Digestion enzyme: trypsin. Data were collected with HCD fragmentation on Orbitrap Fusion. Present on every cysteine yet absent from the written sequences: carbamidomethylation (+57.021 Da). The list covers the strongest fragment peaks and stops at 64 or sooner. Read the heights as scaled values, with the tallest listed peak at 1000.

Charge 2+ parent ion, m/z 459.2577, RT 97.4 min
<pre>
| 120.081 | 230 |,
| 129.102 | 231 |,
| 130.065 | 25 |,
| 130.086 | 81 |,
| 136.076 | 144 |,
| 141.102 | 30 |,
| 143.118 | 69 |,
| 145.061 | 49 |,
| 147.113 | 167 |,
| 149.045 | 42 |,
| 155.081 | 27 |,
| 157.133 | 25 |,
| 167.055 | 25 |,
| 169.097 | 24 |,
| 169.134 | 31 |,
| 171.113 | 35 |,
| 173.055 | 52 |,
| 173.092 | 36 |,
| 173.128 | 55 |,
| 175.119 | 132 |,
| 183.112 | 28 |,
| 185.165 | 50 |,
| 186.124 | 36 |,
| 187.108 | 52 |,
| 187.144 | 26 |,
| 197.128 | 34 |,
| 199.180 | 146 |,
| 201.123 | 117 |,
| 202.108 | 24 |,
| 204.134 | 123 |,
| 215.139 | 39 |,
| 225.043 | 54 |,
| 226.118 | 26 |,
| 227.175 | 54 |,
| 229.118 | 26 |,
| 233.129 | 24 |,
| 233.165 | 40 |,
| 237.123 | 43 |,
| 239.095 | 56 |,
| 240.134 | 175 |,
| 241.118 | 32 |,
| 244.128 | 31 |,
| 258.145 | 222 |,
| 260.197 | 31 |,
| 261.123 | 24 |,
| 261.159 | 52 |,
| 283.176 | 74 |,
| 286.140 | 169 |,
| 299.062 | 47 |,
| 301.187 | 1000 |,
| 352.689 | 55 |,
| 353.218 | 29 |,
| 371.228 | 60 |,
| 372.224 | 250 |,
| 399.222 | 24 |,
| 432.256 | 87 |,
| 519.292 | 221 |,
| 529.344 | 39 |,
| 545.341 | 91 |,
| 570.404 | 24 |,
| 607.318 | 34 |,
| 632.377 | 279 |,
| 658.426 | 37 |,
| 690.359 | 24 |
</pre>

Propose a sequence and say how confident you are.
N[+0.9840]GILFAPGK (0.98)

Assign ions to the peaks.
- imm(F), 120.081
- y1-H2O, 129.102
- y1-NH3, 130.086
- int AP-CO, 141.102
- int GI-CO, 143.118
- a2, 145.061
- y1, 147.113
- int PG, 155.081
- int AP, 169.097
- int GI, 171.113
- b2, 173.055
- y2-H2O, 186.124
- y2-NH3, 187.108
- int IL-CO, 199.180
- y2, 204.134
- int APG, 226.118
- int IL, 227.175
- int LF-CO, 233.165
- a3, 258.145
- int LF, 261.159
- y3-H2O, 283.176
- b3, 286.140
- y3, 301.187
- a4, 371.228
- y4, 372.224
- b4, 399.222
- y5, 519.292
- y6, 632.377

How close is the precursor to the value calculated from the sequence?
Using the theoretical m/z of 459.2582, one obtains an error of -1.1 ppm.